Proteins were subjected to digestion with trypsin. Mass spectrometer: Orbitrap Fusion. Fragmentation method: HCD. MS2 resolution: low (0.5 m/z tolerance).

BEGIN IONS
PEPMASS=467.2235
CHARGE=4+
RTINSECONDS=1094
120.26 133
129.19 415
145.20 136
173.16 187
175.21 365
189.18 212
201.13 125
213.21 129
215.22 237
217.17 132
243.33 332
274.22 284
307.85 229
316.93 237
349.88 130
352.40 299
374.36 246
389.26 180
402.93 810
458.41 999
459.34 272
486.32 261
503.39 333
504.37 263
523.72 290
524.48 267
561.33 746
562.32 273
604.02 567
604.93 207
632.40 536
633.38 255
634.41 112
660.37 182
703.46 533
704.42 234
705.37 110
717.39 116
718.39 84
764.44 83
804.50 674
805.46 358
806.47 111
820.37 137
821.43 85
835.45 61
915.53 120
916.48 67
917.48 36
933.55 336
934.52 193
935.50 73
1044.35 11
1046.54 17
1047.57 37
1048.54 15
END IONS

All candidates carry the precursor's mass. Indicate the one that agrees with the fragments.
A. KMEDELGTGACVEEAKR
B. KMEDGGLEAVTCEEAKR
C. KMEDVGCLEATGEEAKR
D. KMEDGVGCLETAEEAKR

D fits best. Matching the b and y ions to the spectrum gives 8 for A, 9 for B, 10 for C and 20 for D.

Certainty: almost certain
Fragment ions: 458.41 b9-H2O^2+ or y8-H2O^2+, 402.93 y7^2+ or y11^3+, 561.33 b5, 804.50 y7, 604.02 y11^2+, 632.40 y5, 703.46 y6, 175.21 y1, 805.46 y7 iso1, 933.55 y8 or b9, 503.39 y4, 352.40 y6^2+, 562.32 b5 iso1, 486.32 b4-H2O or y4-NH3, 633.38 y5 iso1, 374.36 y3, 316.93 y5^2+, 704.42 y6 iso1, 660.37 b6, 389.26 b3, 820.37 b8, 349.88 y9^3+, 915.53 b9-H2O or y8-H2O, 717.39 b7, 821.43 b8 iso1, 1046.54 y9